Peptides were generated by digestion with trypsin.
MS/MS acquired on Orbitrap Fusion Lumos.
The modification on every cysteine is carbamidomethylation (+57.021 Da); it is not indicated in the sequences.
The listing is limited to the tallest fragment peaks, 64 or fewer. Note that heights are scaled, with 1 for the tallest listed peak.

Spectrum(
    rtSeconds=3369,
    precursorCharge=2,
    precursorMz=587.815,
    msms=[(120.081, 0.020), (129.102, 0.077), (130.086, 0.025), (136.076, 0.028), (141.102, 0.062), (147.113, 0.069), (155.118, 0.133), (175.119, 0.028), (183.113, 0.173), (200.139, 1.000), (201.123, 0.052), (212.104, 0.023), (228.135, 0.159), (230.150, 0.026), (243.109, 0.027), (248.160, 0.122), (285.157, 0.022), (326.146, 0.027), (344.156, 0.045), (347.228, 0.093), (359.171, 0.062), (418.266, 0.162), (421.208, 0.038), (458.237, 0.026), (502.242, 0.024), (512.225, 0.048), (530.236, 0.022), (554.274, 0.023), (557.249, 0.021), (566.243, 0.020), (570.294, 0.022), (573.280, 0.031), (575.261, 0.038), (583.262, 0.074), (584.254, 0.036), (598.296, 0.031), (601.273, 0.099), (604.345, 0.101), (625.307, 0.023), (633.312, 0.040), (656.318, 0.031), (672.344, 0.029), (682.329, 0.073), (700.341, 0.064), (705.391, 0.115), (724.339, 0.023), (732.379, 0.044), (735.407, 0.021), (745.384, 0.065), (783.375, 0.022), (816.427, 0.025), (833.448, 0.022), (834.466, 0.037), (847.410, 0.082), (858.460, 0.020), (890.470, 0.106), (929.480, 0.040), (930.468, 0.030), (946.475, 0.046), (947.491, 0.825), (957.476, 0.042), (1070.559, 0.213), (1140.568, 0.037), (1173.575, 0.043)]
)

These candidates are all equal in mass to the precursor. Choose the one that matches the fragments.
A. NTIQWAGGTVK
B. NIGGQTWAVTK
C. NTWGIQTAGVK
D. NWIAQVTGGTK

The answer is B, NIGGQTWAVTK.

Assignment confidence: firm, 99%
Peak labels: a2 = 200.14; y9 = 947.49; internal VT-H2O = 183.11; y4 = 418.27; b2 = 228.14; y2 = 248.16; y6 = 705.39; y8 = 890.47; y5 = 604.35; y3 = 347.23; y1-H2O = 129.10; y1 = 147.11; internal TWA = 359.17; internal VT = 201.12; internal GGQT = 344.16; y9-H2O = 929.48; y9-NH3 = 930.47; internal GGQ = 243.11; internal TWAV = 458.24; y2-H2O = 230.15; y1-NH3 = 130.09; y7-NH3 = 816.43; b3 = 285.16; y7 = 833.45